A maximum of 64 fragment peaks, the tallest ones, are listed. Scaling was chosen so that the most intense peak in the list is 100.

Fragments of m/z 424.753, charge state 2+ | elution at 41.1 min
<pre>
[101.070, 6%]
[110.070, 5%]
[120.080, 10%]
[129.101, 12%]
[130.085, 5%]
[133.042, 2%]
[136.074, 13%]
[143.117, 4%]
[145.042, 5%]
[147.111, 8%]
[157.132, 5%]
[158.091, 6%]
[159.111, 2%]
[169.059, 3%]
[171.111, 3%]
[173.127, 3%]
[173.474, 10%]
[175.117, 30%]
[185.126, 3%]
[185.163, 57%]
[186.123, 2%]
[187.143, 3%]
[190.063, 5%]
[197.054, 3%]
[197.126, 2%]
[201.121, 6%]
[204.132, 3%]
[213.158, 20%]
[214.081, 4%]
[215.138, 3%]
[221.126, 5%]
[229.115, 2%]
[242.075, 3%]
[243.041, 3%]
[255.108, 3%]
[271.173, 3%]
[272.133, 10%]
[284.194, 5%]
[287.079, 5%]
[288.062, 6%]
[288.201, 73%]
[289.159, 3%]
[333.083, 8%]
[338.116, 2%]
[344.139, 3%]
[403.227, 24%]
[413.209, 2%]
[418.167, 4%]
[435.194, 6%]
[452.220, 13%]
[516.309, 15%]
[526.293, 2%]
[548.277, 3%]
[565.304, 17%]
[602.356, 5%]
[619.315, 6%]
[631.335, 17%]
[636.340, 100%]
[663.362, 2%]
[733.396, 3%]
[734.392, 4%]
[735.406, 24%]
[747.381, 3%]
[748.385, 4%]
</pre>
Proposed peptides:
1) IVALYNR | firm, 99%
Molecular formula: C39H65N11O10; Monoisotopic mass: 847.4916 Da; Cleavages seen: 6 of 6; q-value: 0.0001; Order taken from the database: none
Explained peaks:
175.117  y1
289.159  y2
452.220  y3
565.304  y4
636.340  y5
735.406  y6
213.158  b2
284.194  b3
158.091  y1-17
272.133  y2-17
435.194  y3-17
548.277  y4-17
619.315  y5-17
185.163  a2
143.117  VA-28 internal
157.132  AL-28 internal
171.111  VA internal
185.126  AL internal
136.074  immonium Y

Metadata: The sample was taken from Labeo rohita. Sample details: material: intestine tissue; treatment: vehicle (PBS injection); time: 48 hours post infection. Digest: trypsin. MS/MS on Orbitrap Fusion, fragmentation by HCD.